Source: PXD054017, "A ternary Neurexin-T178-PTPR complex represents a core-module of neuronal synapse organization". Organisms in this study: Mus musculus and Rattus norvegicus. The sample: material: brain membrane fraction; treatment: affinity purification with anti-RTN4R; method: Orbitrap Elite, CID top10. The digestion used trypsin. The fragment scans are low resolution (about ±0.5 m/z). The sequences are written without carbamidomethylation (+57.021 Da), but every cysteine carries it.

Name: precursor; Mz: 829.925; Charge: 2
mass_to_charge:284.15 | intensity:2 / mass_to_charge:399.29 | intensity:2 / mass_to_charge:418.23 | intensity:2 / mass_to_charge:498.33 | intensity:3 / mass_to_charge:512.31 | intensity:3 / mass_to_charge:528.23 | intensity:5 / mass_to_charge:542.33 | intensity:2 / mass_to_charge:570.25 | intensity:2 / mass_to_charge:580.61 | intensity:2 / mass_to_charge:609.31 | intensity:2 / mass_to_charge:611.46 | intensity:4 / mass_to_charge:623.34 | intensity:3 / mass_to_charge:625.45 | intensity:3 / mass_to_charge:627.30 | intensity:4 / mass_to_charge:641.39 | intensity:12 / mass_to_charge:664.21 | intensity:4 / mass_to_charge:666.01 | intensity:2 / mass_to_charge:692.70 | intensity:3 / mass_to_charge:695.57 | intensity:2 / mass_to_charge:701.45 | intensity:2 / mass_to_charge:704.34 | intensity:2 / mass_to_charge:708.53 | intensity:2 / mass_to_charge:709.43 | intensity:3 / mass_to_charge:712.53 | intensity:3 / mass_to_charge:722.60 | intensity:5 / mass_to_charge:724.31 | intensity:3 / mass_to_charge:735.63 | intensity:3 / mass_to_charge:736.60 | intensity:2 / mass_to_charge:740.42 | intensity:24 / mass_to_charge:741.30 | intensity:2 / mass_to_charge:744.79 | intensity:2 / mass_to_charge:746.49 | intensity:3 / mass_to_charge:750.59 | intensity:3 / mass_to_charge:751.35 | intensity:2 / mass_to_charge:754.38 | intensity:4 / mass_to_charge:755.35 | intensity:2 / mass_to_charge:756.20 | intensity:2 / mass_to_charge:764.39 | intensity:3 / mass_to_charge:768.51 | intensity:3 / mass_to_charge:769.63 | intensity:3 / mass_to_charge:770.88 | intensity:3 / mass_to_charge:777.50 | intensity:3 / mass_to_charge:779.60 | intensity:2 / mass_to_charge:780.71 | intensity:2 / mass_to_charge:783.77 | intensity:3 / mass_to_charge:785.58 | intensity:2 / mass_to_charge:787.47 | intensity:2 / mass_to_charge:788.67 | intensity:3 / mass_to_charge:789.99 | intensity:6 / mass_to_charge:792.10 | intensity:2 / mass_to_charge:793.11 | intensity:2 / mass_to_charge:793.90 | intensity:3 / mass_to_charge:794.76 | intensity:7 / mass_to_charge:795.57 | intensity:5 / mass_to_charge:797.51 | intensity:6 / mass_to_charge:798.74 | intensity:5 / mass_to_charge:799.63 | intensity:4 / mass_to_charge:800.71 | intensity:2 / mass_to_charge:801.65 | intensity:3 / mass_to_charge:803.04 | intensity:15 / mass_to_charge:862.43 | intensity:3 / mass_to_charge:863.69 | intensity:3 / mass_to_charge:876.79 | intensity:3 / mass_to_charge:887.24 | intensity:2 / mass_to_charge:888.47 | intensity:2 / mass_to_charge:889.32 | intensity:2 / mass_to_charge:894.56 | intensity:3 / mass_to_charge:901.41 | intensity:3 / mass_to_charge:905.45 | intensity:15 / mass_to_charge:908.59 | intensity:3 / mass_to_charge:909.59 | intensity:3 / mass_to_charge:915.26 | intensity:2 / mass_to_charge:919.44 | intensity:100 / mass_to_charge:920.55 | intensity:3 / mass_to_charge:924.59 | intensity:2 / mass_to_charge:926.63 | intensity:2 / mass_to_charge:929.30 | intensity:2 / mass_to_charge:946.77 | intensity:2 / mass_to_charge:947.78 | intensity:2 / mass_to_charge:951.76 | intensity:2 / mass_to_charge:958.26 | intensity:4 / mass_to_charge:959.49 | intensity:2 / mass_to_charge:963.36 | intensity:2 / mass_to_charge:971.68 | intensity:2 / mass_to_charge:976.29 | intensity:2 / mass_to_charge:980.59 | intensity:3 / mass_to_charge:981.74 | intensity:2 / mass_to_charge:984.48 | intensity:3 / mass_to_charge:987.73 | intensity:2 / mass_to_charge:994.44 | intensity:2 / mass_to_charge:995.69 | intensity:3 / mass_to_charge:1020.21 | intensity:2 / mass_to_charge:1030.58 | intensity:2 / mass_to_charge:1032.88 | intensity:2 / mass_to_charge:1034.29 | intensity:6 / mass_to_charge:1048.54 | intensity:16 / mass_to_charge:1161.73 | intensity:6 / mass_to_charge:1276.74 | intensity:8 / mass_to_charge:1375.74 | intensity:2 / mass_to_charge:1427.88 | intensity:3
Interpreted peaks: none
Sequences that fit: not identified